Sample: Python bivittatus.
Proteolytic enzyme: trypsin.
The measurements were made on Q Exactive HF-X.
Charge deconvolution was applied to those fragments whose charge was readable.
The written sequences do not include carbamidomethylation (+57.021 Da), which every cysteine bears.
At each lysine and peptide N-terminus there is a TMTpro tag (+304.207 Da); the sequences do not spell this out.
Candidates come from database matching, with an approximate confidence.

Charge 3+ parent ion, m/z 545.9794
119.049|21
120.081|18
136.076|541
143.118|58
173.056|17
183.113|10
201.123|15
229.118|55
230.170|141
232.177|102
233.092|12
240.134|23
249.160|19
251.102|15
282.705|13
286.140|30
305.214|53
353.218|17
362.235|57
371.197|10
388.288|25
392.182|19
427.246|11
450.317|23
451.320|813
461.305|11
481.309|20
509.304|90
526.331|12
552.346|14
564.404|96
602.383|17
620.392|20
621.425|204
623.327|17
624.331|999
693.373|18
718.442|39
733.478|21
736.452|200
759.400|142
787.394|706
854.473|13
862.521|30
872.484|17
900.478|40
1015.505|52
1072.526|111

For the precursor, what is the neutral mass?
1634.916 Da, calculated as (m/z − 1.00728) × 3.

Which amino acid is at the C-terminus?
Lysine (K)

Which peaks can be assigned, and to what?
y1 +K (451.320); y2 +L (564.404); y2^2 (282.705); y3 +G (621.425); y4 +D (736.452); b1 +G (362.235); b2 +F (509.304); b3 +D (624.331); b4 +Y (787.394); b5 +L (900.478); b6 +D (1015.505); b7 +G (1072.526); y4-18 (718.442); a2 (481.309); a4 (759.400); a5 (872.484); internal DG (173.056); internal LD-28 (201.123); internal LD (229.118); internal LDG (286.140); internal DYL (392.182); immonium F (120.081); immonium Y (136.076); tag ion (305.214)

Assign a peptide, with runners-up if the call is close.
GFDYLDGLK [99%]